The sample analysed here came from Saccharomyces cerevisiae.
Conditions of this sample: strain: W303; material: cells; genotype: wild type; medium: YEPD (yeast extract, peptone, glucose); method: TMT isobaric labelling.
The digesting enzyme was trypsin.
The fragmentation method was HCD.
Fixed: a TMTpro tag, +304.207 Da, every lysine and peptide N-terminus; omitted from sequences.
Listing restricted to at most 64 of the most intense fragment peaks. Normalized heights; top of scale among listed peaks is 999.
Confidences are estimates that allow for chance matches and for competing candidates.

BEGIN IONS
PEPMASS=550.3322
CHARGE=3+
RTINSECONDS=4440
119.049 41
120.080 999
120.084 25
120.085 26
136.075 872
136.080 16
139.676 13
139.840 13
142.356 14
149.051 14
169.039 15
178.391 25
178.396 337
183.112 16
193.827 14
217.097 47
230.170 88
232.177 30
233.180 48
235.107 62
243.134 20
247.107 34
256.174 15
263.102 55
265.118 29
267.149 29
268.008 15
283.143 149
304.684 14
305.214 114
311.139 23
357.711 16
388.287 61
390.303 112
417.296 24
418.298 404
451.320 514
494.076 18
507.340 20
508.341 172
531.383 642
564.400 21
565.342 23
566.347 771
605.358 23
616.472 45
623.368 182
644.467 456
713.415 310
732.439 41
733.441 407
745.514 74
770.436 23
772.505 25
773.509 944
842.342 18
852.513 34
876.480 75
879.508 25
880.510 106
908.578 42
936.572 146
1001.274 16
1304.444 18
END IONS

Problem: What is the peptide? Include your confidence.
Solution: ILLEYFDK [0.99]

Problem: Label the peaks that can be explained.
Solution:
120.08  immonium F
773.51  b4
136.08  immonium Y
566.35  y2
531.38  b2
451.32  y1
644.47  b3
418.30  b1
713.42  y3
283.14  int(YF-CO)
936.57  b5
305.21  intact tag
390.30  a1
876.48  y4
745.51  a4
235.11  int(FD-CO)
263.10  int(FD)
616.47  a3
908.58  a5
311.14  int(YF)
243.13  int(LE)

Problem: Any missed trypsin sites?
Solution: No.

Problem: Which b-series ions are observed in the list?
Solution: b1, b2, b3, b4 and b5.